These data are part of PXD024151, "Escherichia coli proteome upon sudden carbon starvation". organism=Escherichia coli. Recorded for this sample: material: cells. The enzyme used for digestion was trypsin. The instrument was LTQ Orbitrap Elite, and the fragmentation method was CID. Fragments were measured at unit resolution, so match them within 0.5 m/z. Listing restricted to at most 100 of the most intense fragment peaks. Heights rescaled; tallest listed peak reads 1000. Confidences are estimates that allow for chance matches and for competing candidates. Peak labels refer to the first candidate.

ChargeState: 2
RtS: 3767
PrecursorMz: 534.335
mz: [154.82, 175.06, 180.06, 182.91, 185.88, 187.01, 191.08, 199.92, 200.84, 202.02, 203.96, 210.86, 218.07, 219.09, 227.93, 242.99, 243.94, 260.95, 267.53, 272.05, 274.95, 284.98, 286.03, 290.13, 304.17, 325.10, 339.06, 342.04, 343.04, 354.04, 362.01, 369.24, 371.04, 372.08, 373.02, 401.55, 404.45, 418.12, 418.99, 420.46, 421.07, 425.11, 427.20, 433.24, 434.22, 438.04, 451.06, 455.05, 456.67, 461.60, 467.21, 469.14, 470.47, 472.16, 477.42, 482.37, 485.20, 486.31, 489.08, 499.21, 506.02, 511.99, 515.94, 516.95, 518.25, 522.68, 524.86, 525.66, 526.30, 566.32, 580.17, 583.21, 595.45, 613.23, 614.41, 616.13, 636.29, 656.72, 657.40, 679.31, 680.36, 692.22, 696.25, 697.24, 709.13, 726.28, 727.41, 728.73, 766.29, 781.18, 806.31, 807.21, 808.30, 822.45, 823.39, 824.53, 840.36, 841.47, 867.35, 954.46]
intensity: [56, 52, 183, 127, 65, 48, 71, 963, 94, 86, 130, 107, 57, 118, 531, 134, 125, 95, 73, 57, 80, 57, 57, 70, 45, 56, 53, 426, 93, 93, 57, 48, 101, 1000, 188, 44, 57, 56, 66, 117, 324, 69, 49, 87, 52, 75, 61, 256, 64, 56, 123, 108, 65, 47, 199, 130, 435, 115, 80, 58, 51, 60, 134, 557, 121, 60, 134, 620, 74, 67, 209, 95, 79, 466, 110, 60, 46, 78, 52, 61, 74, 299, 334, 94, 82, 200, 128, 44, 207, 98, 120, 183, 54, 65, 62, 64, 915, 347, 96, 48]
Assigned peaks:
m/z 203.96: y2 +GK
m/z 274.95: y3 +A
m/z 372.08: y4 +P
m/z 485.20: y5 +I
m/z 242.99: y5^2+
m/z 613.23: y6 +K
m/z 726.28: y7 +L
m/z 840.36: y8 +N
m/z 421.07: y8^2+
m/z 477.42: y9^2+ +I
m/z 227.93: b2 +NI
m/z 342.04: b3 +N
m/z 455.05: b4 +L
m/z 583.21: b5 +K
m/z 696.25: b6 +I
m/z 354.04: y4-H2O
m/z 210.86: b2-NH3
m/z 325.10: b3-NH3
m/z 438.04: b4-NH3
m/z 679.31: b6-NH3
m/z 199.92: a2
m/z 427.20: a4
m/z 525.66: p-H2O^2+
m/z 373.02: y4 iso1
m/z 486.31: y5 iso1
m/z 614.41: y6 iso1
m/z 697.24: b6 iso1
m/z 841.47: y8 iso1
Peptide matches:
  NINLKIPAGK (secure)
Mods: none; Chemical formula: C48H86N14O13; Theoretical neutral mass: 1066.6499 Da; Share of listed intensity explained: 56%; Source protein: ATP-dependent lipid A-core flippase (msbA, P60753); Protein's organism: Escherichia coli; Precursor neutral mass: 1066.655 Da